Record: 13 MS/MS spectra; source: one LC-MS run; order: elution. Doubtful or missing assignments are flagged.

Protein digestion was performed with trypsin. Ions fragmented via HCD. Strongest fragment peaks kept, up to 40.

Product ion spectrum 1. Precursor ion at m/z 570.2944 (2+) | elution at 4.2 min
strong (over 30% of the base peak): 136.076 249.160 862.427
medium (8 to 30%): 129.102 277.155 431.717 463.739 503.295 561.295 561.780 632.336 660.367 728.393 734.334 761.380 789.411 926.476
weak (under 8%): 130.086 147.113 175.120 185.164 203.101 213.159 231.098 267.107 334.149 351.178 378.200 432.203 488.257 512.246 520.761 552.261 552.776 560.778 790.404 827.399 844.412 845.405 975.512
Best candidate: YITEEAREK via the M+1 peak
Confidence: 0.99
Explained intensity: 69%; Neutral mass: 1138.574 Da (M+1 peak)
Interpreted peaks:
- 129.102: y1-H2O
- 130.086: y1-NH3
- 136.076: imm Y
- 147.113: y1
- 203.101: int(TE-CO)
- 231.098: int(TE)
- 249.160: a2
- 277.155: b2
- 378.200: b3
- 431.717: y7^2+
- 488.257: y8^2+
- 503.295: y4
- 632.336: y5
- 761.380: y6
- 844.412: y7-H2O
- 862.427: y7
- 975.512: y8

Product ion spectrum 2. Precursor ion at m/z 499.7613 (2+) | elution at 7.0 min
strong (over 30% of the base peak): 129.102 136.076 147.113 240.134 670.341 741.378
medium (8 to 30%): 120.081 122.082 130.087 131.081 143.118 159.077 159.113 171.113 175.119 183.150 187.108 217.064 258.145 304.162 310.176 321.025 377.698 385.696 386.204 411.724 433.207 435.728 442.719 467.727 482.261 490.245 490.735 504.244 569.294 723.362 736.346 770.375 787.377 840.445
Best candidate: ASVATSTAYK
Confidence: 0.99
Explained intensity: 66%; Neutral mass: 997.508 Da; Termini: one end was not made by the enzyme
Interpreted peaks:
- 129.102: y1-H2O
- 130.087: y1-NH3
- 131.081: a2
- 136.076: imm Y
- 143.118: int(VA-CO)
- 147.113: y1
- 159.077: b2
- 159.113: int(SV-CO)
- 171.113: int(VA)
- 187.108: int(SV)
- 240.134: b3-H2O
- 258.145: b3
- 310.176: y2
- 411.724: y8-H2O^2+
- 482.261: y4
- 569.294: y5
- 670.341: y6
- 723.362: y7-H2O
- 741.378: y7
- 840.445: y8

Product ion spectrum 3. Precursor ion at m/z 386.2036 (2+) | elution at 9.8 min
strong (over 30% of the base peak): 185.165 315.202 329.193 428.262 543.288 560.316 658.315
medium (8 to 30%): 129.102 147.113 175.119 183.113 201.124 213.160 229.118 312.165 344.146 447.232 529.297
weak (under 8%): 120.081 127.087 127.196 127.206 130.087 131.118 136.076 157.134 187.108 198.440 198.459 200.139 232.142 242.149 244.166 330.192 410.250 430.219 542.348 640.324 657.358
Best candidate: IDDVPGR
Confidence: 0.99
Explained intensity: 61%; Neutral mass: 770.393 Da; Termini: one end was not made by the enzyme
Interpreted peaks:
- 175.119: y1
- 201.124: a2
- 229.118: b2
- 232.142: y2
- 312.165: y3-NH3
- 329.193: y3
- 344.146: b3
- 410.250: y4-H2O
- 428.262: y4
- 543.288: y5
- 658.315: y6

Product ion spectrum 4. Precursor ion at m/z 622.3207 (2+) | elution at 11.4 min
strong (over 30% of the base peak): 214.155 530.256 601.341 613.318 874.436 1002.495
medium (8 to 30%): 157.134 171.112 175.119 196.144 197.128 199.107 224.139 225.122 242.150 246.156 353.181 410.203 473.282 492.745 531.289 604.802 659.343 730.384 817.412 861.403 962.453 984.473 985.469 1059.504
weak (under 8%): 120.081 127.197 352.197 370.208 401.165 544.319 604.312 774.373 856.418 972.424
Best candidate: QLQGSEGANIAR
Confidence: 0.99
Explained intensity: 66%; Neutral mass: 1242.627 Da; Termini: one end was not made by the enzyme
Interpreted peaks:
- 175.119: y1
- 214.155: a2
- 224.139: b2-H2O
- 225.122: b2-NH3
- 242.150: b2
- 246.156: y2
- 352.197: b3-H2O
- 353.181: b3-NH3
- 370.208: b3
- 410.203: b4-NH3
- 473.282: y4
- 492.745: y10-H2O^2+
- 544.319: y5
- 601.341: y6
- 613.318: p-H2O^2+
- 730.384: y7
- 817.412: y8
- 856.418: y9-H2O
- 874.436: y9
- 985.469: y10-NH3
- 1002.495: y10

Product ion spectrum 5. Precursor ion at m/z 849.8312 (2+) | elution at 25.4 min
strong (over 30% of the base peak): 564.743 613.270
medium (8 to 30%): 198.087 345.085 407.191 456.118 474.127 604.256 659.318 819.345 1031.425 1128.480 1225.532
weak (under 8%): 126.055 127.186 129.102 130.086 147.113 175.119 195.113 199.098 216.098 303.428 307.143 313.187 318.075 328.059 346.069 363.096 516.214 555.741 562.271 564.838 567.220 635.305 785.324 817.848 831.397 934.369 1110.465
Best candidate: C[+39.9949]DSQPPPDC[+57.0215]PPGTC[+57.0215]K
Confidence: 0.70
Neutral mass: 1697.648 Da
Interpreted peaks:
- 129.102: y1-H2O
- 130.086: y1-NH3
- 147.113: y1
- 195.113: int(PP)
- 198.087: int(SQ-H2O)
- 216.098: int(SQ)
- 307.143: y2
- 318.075: a3
- 328.059: b3-H2O
- 346.069: b3
- 407.191: int(PPPD)
- 456.118: b4-H2O
- 474.127: b4
- 516.214: y9^2+
- 555.741: y10-H2O^2+
- 564.743: y10^2+
- 567.220: int(PPPDC[+57.0215])
- 613.270: y11^2+
- 659.318: y6
- 819.345: y7
- 934.369: y8
- 1031.425: y9
- 1110.465: y10-H2O
- 1128.480: y10
- 1225.532: y11

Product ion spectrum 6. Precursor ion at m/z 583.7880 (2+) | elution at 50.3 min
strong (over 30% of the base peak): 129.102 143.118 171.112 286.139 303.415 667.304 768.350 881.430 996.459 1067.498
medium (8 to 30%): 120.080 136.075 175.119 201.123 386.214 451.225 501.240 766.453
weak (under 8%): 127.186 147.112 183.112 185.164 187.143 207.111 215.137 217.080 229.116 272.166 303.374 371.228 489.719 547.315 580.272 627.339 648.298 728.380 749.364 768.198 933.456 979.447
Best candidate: VAN[+0.9840]LTSEFER
Confidence: 0.99
Explained intensity: 75%; Neutral mass: 1165.561 Da
Interpreted peaks:
- 120.080: imm F
- 143.118: a2
- 171.112: b2
- 175.119: y1
- 187.143: int(LT-CO)
- 201.123: int(N[+0.9840]L-CO)
- 215.137: int(LT)
- 217.080: int(SE)
- 229.116: int(N[+0.9840]L)
- 286.139: b3
- 451.225: y3
- 580.272: y4
- 667.304: y5
- 768.350: y6
- 881.430: y7
- 996.459: y8
- 1067.498: y9

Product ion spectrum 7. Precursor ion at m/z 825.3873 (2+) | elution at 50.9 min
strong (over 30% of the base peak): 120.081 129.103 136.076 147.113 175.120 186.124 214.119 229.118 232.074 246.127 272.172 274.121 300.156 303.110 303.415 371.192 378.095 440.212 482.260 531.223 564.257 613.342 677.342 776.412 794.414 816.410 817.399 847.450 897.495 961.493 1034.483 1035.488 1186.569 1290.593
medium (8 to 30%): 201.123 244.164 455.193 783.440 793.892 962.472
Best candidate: NVMDEVN[+0.9840]AVLNQM[+15.9949]R
Confidence: 0.55
Alternatives: NVMDEVNAVLNQM[+15.9949]R via the M+1 peak (prob. 0.20); N[+0.9840]VMDEVNAVLNQM[+15.9949]R (prob. 0.10)
The 1 Da shift has two readings: isotope or deamidation.
Neutral mass: 1648.760 Da
Interpreted peaks (best match):
- 175.120: y1
- 186.124: a2
- 214.119: b2
- 564.257: y4
- 613.342: y5-CH4SO
- 677.342: y5
- 776.412: y6
- 847.450: y7
- 962.472: y8

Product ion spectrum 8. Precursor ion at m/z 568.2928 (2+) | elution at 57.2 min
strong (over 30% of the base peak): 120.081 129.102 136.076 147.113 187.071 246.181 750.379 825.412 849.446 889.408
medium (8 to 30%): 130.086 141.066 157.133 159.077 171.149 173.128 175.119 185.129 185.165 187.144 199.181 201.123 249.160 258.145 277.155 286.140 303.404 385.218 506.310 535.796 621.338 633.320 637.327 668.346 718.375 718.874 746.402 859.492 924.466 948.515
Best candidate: GEVVEDFAIR via the M+1 peak
Confidence: 0.99
Explained intensity: 34%; Neutral mass: 1134.571 Da (M+1 peak)
Interpreted peaks:
- 120.081: imm F
- 159.077: a2
- 175.119: y1
- 187.071: b2
- 258.145: a3
- 286.140: b3
- 506.310: y4
- 621.338: y5
- 750.379: y6
- 849.446: y7
- 948.515: y8

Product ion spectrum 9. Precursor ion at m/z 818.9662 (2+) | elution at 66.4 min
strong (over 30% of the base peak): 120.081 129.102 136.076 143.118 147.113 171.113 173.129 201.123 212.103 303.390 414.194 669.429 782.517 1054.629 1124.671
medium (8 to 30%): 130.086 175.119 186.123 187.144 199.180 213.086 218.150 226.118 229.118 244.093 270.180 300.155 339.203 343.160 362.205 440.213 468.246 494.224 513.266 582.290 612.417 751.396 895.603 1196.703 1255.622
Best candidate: AVENVNN[+0.9840]IIGPALIAK
Confidence: 0.55
Alternatives: AVENVN[+0.9840]NIIGPALIAK (prob. 0.45)
Localization is not certain.
Neutral mass: 1635.918 Da
Interpreted peaks (best match):
- 129.102: y1-H2O
- 130.086: y1-NH3
- 143.118: a2
- 147.113: y1
- 171.113: b2
- 201.123: y2-NH3
- 218.150: y2
- 226.118: int(GPA)
- 229.118: int(VE)
- 244.093: int(EN)
- 300.155: b3
- 339.203: int(IGPA)
- 343.160: int(VEN)
- 414.194: b4
- 513.266: b5
- 612.417: y6
- 669.429: y7
- 782.517: y8
- 895.603: y9
- 1124.671: y11

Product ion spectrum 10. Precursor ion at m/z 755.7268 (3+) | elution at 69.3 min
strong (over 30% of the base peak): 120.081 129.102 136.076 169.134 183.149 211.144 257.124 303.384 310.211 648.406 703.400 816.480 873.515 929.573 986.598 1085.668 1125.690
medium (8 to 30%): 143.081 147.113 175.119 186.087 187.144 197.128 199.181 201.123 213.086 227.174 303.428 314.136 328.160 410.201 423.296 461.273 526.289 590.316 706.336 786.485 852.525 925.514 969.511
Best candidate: AANAGSNDM[+15.9949]KYPVLLLESVQK via the M+1 peak
Confidence: 0.95
Alternatives: AANAGSN[+0.9840]DM[+15.9949]KYPVLLLESVQK (prob. 0.05)
The 1 Da shift has two readings: isotope or deamidation.
Explained intensity: 35%; Neutral mass: 2264.159 Da (M+1 peak)
Interpreted peaks (best match):
- 129.102: y1-H2O
- 136.076: imm Y
- 143.081: b2
- 147.113: y1
- 257.124: b3
- 310.211: int(PVL)
- 328.160: b4
- 423.296: int(PVLL)
- 461.273: y4
- 590.316: y5
- 703.400: y6
- 816.480: y7
- 929.573: y8
- 1125.690: y10

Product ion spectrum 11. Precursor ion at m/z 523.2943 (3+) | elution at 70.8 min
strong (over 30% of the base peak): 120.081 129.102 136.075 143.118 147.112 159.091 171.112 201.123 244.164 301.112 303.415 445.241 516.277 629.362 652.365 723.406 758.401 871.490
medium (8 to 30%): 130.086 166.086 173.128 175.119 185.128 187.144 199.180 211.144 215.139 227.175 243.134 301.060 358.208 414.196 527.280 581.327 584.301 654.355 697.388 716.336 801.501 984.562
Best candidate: AVN[+0.9840]GQLLLELASNPK
Confidence: 0.95
Explained intensity: 61%; Neutral mass: 1566.861 Da
Interpreted peaks:
- 129.102: y1-H2O
- 130.086: y1-NH3
- 143.118: a2
- 147.112: y1
- 171.112: b2
- 185.128: int(LA)
- 199.180: int(LL-CO)
- 215.139: int(LE-CO)
- 227.175: int(LL)
- 243.134: int(LE)
- 244.164: y2
- 301.112: int(N[+0.9840]GQ)
- 358.208: y3
- 414.196: int(N[+0.9840]GQL)
- 445.241: y4
- 516.277: y5
- 584.301: b6
- 629.362: y6
- 697.388: b7
- 758.401: y7
- 871.490: y8
- 984.562: y9

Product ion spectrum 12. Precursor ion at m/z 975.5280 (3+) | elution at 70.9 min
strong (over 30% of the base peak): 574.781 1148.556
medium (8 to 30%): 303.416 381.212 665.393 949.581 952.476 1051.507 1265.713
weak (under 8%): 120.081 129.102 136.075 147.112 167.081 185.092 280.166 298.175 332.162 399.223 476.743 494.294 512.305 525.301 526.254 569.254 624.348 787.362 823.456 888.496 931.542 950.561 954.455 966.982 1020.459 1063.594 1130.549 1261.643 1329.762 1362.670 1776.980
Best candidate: TTNPPTSK[+14.0157]PLTIPSITLPPSATDAFSAGK
Confidence: 0.35
Neutral mass: 2923.562 Da
Interpreted peaks:
- 120.081: imm F
- 129.102: y1-H2O
- 147.112: y1
- 185.092: b2-H2O
- 280.166: int(IPS-H2O)
- 298.175: int(IPS)
- 399.223: int(TIPS)
- 512.305: int(PSITL)
- 525.301: int(PPTSK[+14.0157])
- 526.254: y11^2+
- 569.254: int(PPSATD)
- 574.781: y12^2+
- 624.348: b12-H2O^2+
- 823.456: b16-H2O^2+
- 954.455: y10
- 1051.507: y11
- 1130.549: y12-H2O
- 1148.556: y12
- 1261.643: y13
- 1265.713: b12
- 1362.670: y14
- 1776.980: b17

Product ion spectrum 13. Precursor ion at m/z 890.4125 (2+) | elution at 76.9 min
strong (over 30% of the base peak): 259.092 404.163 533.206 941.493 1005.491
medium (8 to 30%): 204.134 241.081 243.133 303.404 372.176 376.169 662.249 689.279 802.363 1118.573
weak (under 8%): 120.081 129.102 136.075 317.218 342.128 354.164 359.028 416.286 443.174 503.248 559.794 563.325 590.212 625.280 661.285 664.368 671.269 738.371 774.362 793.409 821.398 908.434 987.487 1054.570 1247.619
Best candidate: C[+39.9949]FIEEIPDETM[+15.9949]VIGK
Confidence: 0.70
Neutral mass: 1778.810 Da
Interpreted peaks:
- 120.081: imm F
- 129.102: y1-H2O
- 204.134: y2
- 241.081: int(EE-H2O)
- 243.133: int(IE)
- 259.092: int(EE)
- 317.218: y3
- 342.128: int(PDE)
- 354.164: int(IEE-H2O)
- 372.176: int(IEE)
- 376.169: a3
- 404.163: b3
- 416.286: y4
- 443.174: int(PDET)
- 503.248: y9^2+
- 533.206: b4
- 559.794: y10^2+
- 563.325: y5
- 590.212: int(PDETM[+15.9949])
- 662.249: b5
- 664.368: y6
- 689.279: int(PDETM[+15.9949]V)
- 793.409: y7
- 908.434: y8
- 941.493: y9-CH4SO
- 987.487: y9-H2O
- 1005.491: y9
- 1054.570: y10-CH4SO
- 1118.573: y10
- 1247.619: y11